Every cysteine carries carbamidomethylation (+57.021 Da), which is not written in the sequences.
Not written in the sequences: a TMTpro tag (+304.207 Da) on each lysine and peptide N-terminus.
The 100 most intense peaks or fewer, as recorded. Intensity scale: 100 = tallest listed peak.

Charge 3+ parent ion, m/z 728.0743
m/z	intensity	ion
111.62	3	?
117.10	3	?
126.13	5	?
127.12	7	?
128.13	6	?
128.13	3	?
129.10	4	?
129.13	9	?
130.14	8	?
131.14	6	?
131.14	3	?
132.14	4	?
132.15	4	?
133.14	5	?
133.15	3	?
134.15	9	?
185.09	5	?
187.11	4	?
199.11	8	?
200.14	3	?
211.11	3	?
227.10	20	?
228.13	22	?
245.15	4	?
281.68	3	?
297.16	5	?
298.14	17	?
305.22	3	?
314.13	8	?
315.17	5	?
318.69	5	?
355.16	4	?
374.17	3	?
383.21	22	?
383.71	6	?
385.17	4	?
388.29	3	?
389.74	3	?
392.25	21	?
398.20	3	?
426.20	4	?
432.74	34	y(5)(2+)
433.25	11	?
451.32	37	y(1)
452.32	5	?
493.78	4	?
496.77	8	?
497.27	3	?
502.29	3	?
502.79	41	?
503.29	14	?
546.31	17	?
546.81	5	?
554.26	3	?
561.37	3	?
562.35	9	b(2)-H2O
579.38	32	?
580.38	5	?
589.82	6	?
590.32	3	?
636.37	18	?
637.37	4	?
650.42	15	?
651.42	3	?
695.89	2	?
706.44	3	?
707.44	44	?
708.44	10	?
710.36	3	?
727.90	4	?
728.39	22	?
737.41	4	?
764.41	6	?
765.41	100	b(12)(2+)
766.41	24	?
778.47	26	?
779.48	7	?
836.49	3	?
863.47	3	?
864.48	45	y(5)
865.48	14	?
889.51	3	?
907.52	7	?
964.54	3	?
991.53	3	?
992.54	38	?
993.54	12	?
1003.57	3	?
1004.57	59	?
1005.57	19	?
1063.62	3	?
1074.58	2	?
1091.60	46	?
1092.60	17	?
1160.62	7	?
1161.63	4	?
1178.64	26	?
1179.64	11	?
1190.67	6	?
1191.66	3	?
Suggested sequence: M[Oxidation]QGQ[Deamidated]SPPAPTRGISK at M+2 (45%); else something else (55%)
Neutral mass: 2181.201 Da (M+2 peak)

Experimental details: This sample is of Homo sapiens origin. Sample conditions: strain: BT245; material: cells; genotype: H3K27M mutant (parental); health: diffuse midline glioma, H3K27-altered; treatment: untreated; medium: tumour stem medium; extract: HLA class I immunoprecipitation (W6/32). Cleavage enzyme: trypsin. Instrument and fragmentation method: Orbitrap Exploris 480, HCD. Fragment tolerance: 0.5 m/z.